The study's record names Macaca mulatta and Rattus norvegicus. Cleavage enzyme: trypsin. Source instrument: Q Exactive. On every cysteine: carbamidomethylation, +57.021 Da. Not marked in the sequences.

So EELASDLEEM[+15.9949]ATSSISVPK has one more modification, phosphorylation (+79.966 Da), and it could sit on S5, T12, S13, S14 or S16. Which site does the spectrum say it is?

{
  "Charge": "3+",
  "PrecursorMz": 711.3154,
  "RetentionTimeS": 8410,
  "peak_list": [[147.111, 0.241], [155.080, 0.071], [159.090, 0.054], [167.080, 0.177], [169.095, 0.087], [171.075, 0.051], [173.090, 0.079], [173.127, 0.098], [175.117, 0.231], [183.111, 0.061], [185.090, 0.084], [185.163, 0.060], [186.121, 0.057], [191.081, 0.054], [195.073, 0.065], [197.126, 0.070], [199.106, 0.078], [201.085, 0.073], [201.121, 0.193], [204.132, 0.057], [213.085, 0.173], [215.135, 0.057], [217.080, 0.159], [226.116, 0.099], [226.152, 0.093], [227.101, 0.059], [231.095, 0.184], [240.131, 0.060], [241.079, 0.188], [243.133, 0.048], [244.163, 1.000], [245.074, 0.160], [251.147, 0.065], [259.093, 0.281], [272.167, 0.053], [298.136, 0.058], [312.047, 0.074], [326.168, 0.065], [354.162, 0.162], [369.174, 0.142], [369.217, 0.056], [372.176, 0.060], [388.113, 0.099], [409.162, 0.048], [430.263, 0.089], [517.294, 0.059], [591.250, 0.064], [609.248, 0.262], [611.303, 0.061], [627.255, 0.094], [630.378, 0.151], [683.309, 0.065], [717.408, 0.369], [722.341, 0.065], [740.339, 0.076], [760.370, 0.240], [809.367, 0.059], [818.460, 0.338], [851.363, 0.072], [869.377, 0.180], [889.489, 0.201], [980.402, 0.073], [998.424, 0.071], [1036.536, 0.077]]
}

ion(s): y8 at 818.460, y9 at 889.489 and y10 at 1036.536 | fits: S5 | does not fit: T12. The observation of y7 at 717.408, y8 at 818.460 and y9 at 889.489 is consistent with S5 and inconsistent with S13. A modification at S5 accounts for y7 at 717.408, y8 at 818.460 and y9 at 889.489, whereas one at S14 does not. The residue carrying it is S5: EELAS[+79.9663]DLEEM[+15.9949]ATSSISVPK.

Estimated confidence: 0.99
Identified fragments: {"y2": 244.163, "y7": 717.408, "y8": 818.460, "b2": 259.093, "y1": 147.111, "y9": 889.489, "internal SI": 201.121, "b2-H2O": 241.079, "a2": 231.095, "b8-H3PO4": 869.377, "b3-H2O": 354.162, "y6": 630.378, "internal SI-CO": 173.127, "b6-H3PO4": 627.255, "y2-H2O": 226.152, "y4": 430.263, "internal AT": 173.090, "y10": 1036.536, "b7-H3PO4": 740.339, "b9-H3PO4": 998.424, "internal AT-H2O": 155.080, "internal VP": 197.126, "internal SI-H2O": 183.111, "b3": 372.176, "internal EL": 243.133}